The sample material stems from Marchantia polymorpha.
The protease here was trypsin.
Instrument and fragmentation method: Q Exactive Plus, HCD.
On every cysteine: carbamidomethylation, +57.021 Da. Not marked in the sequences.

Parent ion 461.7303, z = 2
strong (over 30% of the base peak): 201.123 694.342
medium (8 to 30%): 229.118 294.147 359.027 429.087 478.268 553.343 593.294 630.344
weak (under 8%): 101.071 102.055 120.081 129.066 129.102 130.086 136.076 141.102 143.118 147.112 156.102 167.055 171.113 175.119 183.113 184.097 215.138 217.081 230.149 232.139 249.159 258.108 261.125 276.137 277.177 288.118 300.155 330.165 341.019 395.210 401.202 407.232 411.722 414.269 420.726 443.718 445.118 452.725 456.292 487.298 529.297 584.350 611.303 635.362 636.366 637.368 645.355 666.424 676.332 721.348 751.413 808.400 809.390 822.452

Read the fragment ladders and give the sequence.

Neutral mass 921.446 Da (precursor m/z 461.7303, 2+).

Stepping through the y ions from the C-terminus, beginning from water plus a proton (19.018):
y1 147.112: +128.094 = K
y2 294.147: +147.035 = M(+15.99)
y3 407.232: +113.085 = L/I
y4 478.268: +71.036 = A
y5 593.294: +115.026 = D
y6 694.342: +101.048 = T
From the final y ion to the full peptide (MH+): 228.11 = a gap that could be D + L/I, or E + V, or M + P

b fragments, read from the N-terminus, starting with one proton (1.007):
b2 229.118: +228.111 = a gap that could be D + L/I, or E + V, or M + P
b3 330.165: +101.047 = T

Combined: [228.111]TDALM[Oxidation]K. These steps give only the mass of each gap. L is written for L/I.

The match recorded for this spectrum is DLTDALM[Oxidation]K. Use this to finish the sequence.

DL accounts for the 228.111 gap (calc. 228.111).
The peptide's calculated mass is 921.448 Da.

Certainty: 99%
Labelled peaks: 147.112 (y1), 294.147 (y2), 407.232 (y3), 478.268 (y4), 593.294 (y5), 694.342 (y6), 229.118 (b2), 330.165 (b3), 129.102 (y1-H2O), 130.086 (y1-NH3), 230.149 (y2-CH4SO), 276.137 (y2-H2O), 414.269 (y4-CH4SO), 529.297 (y5-CH4SO), 630.344 (y6-CH4SO), 676.332 (y6-H2O), 395.210 (y7-H2O++), 611.303 (b6-H2O), 201.123 (a2), 452.725 (parent-H2O++), 215.138 (int(LT)), 217.081 (int(TD)), 261.125 (int(LM[Oxidation])), 288.118 (int(TDA)), 300.155 (int(DAL)), 401.202 (int(LTDA))
Probable second peptide in the scan: GAELPPIAR [z=2] - 129.066 (b2), 175.119 (y1), 258.108 (b3), 456.292 (y4), 553.343 (y5), 666.424 (y6)